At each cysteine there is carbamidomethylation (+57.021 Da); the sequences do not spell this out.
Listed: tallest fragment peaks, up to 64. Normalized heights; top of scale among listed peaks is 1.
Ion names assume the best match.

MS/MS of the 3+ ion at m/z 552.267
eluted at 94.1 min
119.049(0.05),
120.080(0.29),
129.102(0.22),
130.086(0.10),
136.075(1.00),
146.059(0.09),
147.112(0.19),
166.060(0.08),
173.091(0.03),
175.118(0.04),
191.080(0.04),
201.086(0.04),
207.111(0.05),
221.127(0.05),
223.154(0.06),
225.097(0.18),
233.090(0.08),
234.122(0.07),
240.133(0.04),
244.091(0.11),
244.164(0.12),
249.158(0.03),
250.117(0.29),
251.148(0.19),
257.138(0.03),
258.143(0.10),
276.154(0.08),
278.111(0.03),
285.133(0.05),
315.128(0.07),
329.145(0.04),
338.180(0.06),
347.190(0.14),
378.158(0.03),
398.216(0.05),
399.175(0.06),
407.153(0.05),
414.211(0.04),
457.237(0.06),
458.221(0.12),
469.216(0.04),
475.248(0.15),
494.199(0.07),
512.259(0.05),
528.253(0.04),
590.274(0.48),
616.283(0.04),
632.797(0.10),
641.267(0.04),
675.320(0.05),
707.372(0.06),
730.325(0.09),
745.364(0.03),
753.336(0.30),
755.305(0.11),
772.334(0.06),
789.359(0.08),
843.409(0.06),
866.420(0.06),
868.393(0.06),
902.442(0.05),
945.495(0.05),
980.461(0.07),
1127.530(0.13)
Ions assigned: 147.112 (y1+), 276.154 (y2+), 347.190 (y3+), 475.248 (y4+), 590.274 (y5+), 753.336 (y6+), 866.420 (y7+), 980.461 (y8+), 1127.530 (y9+), 632.797 (y10++), 278.111 (b2+), 528.253 (b4+), 675.320 (b5+), 789.359 (b6+), 902.442 (b7+), 129.102 (y1-H2O+), 130.086 (y1-NH3+), 258.143 (y2-H2O+), 457.237 (y4-H2O+), 458.221 (y4-NH3+), 772.334 (b6-NH3+), 250.117 (a2+), 173.091 (internal-AE-CO), 201.086 (internal-AE), 223.154 (internal-LH-CO), 244.091 (internal-DQ), 251.148 (internal-LH), 257.138 (internal-HF-CO), 285.133 (internal-HF), 315.128 (internal-DQA), 329.145 (internal-QAE), 398.216 (internal-LHF), 399.175 (internal-HFN), 407.153 (internal-YDQ), 414.211 (internal-YLH), 512.259 (internal-LHFN), 120.080 (F immonium), 136.075 (Y immonium)
Proposed peptides:
  NYLHFNLYDQAEK [confident]
Molecular formula: C76H107N19O23 | Calculated monoisotopic mass: 1653.7787 Da | Explained intensity: 75% | Cleavages seen: 11 of 12 | Protein match: 26S proteasome non-ATPase regulatory subunit 3 (PSMD3, A0A671WHM3) | Position in protein: 242-254 | Organism: Sparus aurata | Measured neutral mass: 1653.779 Da | Order not shown by the fragments: N1-Y2

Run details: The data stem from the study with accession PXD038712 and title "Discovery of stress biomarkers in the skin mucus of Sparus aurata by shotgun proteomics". Sample from Sparus aurata. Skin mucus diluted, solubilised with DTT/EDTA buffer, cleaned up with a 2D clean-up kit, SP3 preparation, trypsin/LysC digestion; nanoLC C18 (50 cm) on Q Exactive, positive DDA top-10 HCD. The sample: material: skin mucus; treatment: hypoxia. The proteins were cleaved with trypsin. Instrument used: Q Exactive.